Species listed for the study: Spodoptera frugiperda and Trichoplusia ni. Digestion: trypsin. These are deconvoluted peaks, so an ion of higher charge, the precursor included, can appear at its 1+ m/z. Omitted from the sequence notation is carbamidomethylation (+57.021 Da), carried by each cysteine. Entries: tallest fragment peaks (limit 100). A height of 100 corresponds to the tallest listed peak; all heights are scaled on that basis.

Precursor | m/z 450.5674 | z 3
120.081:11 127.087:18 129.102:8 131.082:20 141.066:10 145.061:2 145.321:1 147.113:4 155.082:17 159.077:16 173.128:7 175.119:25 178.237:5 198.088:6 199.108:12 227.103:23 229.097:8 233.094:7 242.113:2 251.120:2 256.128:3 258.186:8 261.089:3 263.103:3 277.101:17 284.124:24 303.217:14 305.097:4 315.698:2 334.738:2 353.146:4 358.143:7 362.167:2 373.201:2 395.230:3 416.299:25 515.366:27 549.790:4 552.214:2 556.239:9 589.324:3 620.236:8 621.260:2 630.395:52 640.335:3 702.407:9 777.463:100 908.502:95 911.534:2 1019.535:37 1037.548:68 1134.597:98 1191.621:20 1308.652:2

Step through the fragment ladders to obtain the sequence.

Precursor neutral mass is 1348.680 Da (m/z 450.5674, charge state 3+).

y ladder, read from the C-terminal end, beginning with water plus a proton (19.018):
y1 175.119: +156.101 = R
y2 303.217: +128.098 = K
y3 416.299: +113.082 = L/I
y4 515.366: +99.067 = V
y5 630.395: +115.029 = D
y6 777.463: +147.068 = F
y7 908.502: +131.039 = M
y8 1037.548: +129.046 = E
y9 1134.597: +97.049 = P
y10 1191.621: +57.024 = G
From the final y ion to the whole peptide (MH+): 158.07 = a gap (could be A + S, or G + T, in either order)

Sequence with mass gaps: <gap 158.07>GPEMFDVLKR. Read L as L or I.

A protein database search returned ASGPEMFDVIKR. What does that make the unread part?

158.07 = AS (calculated 158.069)
Calculated mass 1348.681 Da; observed 1348.680 Da.

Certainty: high
Fragment assignments: 120.081: imm F; 127.087: int GP-CO; 131.082: a2; 141.066: b2-H2O; 145.061: int SG; 155.082: int GP; 159.077: b2; 175.119: y1; 198.088: b3-H2O; 199.108: int PE-CO; 227.103: int PE; 233.094: int EM-CO; 242.113: int SGP; 258.186: y4++; 261.089: int EM; 263.103: int FD; 284.124: int GPE; 303.217: y2; 315.698: y5++; 358.143: int PEM; 416.299: y3; 515.366: y4; 620.236: int PEMFD; 630.395: y5; 777.463: y6; 908.502: y7; 1019.535: y8-H2O; 1037.548: y8; 1134.597: y9; 1191.621: y10